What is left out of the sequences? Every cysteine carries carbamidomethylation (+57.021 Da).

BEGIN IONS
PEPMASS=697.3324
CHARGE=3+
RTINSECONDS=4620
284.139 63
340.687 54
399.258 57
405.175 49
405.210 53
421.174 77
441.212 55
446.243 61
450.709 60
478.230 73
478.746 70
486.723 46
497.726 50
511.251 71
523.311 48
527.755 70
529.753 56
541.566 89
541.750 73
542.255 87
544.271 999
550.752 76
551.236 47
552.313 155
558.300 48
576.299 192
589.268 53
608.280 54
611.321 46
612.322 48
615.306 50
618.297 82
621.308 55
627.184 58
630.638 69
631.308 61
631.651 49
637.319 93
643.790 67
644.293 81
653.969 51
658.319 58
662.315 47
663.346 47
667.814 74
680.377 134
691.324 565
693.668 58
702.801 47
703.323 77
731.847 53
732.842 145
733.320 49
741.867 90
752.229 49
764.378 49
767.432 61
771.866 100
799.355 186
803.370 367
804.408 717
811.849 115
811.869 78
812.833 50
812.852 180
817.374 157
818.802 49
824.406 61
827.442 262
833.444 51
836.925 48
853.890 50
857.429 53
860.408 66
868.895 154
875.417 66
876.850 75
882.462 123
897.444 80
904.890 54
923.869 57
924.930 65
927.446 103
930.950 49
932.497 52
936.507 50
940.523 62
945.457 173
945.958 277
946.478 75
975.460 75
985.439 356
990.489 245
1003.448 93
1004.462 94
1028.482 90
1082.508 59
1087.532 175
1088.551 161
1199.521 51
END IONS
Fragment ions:
m/z 405.21: KFE internal
m/z 541.75: b9-H2O^2+
m/z 542.26: b9-H2O^2+ isotope
m/z 544.27: y9^2+
m/z 550.75: b9^2+
m/z 576.30: y5
m/z 611.32: PWIDV internal
m/z 630.64: y15^3+
m/z 637.32: y10^2+
m/z 643.79: b10^2+
m/z 644.29: b10^2+ isotope
m/z 691.32: y6
m/z 799.36: b7-H2O
m/z 803.37: PDKFEW internal
m/z 804.41: y7
m/z 817.37: b7
m/z 945.46: y15^2+
m/z 945.96: y15^2+ isotope
m/z 975.46: a8
m/z 985.44: b8-H2O
m/z 990.49: y8
m/z 1003.45: b8
m/z 1082.51: b9-H2O
m/z 1087.53: y9
Suggested sequence: EAPDKFEWPWIDVESNK
How sure: 90%
Molecular formula: C97H136N22O30
Calculated monoisotopic mass: 2088.9793 Da
Precursor mass error: -1.9 ppm
Matched intensity: 49%
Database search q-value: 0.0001
Neutral mass: 2088.975 Da
Order not shown by the fragments: E1-A2, P3-E7, V13-K17

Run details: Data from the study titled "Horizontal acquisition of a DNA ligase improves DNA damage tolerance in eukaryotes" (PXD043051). Derived from Adineta vaga. Sample conditions: material: whole animal soluble protein extract. Proteins were subjected to digestion with trypsin. Instrument: timsTOF Pro.